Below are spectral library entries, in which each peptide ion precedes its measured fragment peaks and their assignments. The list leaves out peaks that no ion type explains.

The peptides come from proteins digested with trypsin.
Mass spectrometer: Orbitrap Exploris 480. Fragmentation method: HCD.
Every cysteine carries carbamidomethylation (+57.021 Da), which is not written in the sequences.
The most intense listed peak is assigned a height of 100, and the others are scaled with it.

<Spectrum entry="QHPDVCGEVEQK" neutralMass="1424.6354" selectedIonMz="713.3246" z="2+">
<peaks>
<pt mz="110.071" intensity="22" assignment="imm(H)"/>
<pt mz="129.102" intensity="46" assignment="y1-H2O"/>
<pt mz="130.086" intensity="13" assignment="y1-NH3"/>
<pt mz="147.113" intensity="23" assignment="y1"/>
<pt mz="248.115" intensity="48" assignment="b2-H2O"/>
<pt mz="249.097" intensity="97" assignment="b2-NH3"/>
<pt mz="257.160" intensity="13" assignment="y2-H2O"/>
<pt mz="258.145" intensity="24" assignment="y2-NH3"/>
<pt mz="266.125" intensity="22" assignment="b2"/>
<pt mz="275.171" intensity="26" assignment="y2"/>
<pt mz="386.201" intensity="11" assignment="y3-H2O"/>
<pt mz="503.277" intensity="14" assignment="y4"/>
<pt mz="580.767" intensity="8" assignment="y10++"/>
<pt mz="581.266" intensity="10" assignment="y10++ isotope"/>
<pt mz="658.251" intensity="18" assignment="internal PDVCGE"/>
<pt mz="704.819" intensity="22" assignment="p-NH3++"/>
<pt mz="849.378" intensity="21" assignment="y7"/>
<pt mz="906.339" intensity="10" assignment="b8-NH3"/>
<pt mz="948.443" intensity="14" assignment="y8"/>
<pt mz="1160.524" intensity="100" assignment="y10"/>
</peaks>
</Spectrum>
Confidence: near certain

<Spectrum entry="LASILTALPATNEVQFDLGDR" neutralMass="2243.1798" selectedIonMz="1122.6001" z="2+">
<peaks>
<pt mz="120.080" intensity="8" assignment="imm(F)"/>
<pt mz="173.128" intensity="5" assignment="internal SI-CO"/>
<pt mz="175.118" intensity="11" assignment="y1"/>
<pt mz="185.127" intensity="4" assignment="b2"/>
<pt mz="201.122" intensity="5" assignment="internal SI"/>
<pt mz="227.173" intensity="3" assignment="internal IL"/>
<pt mz="244.093" intensity="3" assignment="internal NE"/>
<pt mz="244.165" intensity="3" assignment="a3"/>
<pt mz="254.150" intensity="8" assignment="b3-H2O"/>
<pt mz="268.164" intensity="4" assignment="internal LTA-H2O"/>
<pt mz="272.157" intensity="8" assignment="b3"/>
<pt mz="286.175" intensity="4" assignment="internal LTA"/>
<pt mz="347.165" intensity="3" assignment="y3"/>
<pt mz="367.234" intensity="8" assignment="b4-H2O"/>
<pt mz="385.241" intensity="6" assignment="b4"/>
<pt mz="399.256" intensity="4" assignment="internal ILTA"/>
<pt mz="460.248" intensity="14" assignment="y4"/>
<pt mz="581.365" intensity="9" assignment="b6-H2O"/>
<pt mz="599.370" intensity="4" assignment="b6"/>
<pt mz="652.398" intensity="13" assignment="b7-H2O"/>
<pt mz="670.407" intensity="6" assignment="b7"/>
<pt mz="722.336" intensity="3" assignment="y6"/>
<pt mz="850.397" intensity="3" assignment="y7"/>
<pt mz="949.464" intensity="4" assignment="y8"/>
<pt mz="1192.532" intensity="4" assignment="y10"/>
<pt mz="1293.610" intensity="4" assignment="y11"/>
<pt mz="1364.640" intensity="3" assignment="y12"/>
<pt mz="1443.677" intensity="3" assignment="y13-H2O"/>
<pt mz="1444.667" intensity="4" assignment="y13-NH3"/>
<pt mz="1461.689" intensity="100" assignment="y13"/>
<pt mz="1574.768" intensity="16" assignment="y14"/>
<pt mz="1645.817" intensity="8" assignment="y15"/>
<pt mz="1746.865" intensity="9" assignment="y16"/>
<pt mz="1859.962" intensity="4" assignment="y17"/>
</peaks>
</Spectrum>
Confidence: near certain

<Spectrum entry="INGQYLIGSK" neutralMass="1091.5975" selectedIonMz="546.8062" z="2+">
<peaks>
<pt mz="129.102" intensity="100" assignment="y1-H2O"/>
<pt mz="130.086" intensity="21" assignment="y1-NH3"/>
<pt mz="136.075" intensity="60" assignment="imm(Y)"/>
<pt mz="147.112" intensity="46" assignment="y1"/>
<pt mz="200.138" intensity="13" assignment="a2"/>
<pt mz="211.107" intensity="14" assignment="b2-NH3"/>
<pt mz="228.133" intensity="19" assignment="b2"/>
<pt mz="234.144" intensity="15" assignment="y2"/>
<pt mz="285.155" intensity="13" assignment="b3"/>
<pt mz="291.165" intensity="46" assignment="y3"/>
<pt mz="349.149" intensity="16" assignment="internal GQY"/>
<pt mz="404.249" intensity="29" assignment="y4"/>
<pt mz="517.336" intensity="16" assignment="y5"/>
<pt mz="680.396" intensity="26" assignment="y6"/>
<pt mz="865.476" intensity="32" assignment="y8"/>
<pt mz="962.488" intensity="14" assignment="y9-NH3"/>
<pt mz="979.517" intensity="33" assignment="y9"/>
</peaks>
</Spectrum>
Confidence: near certain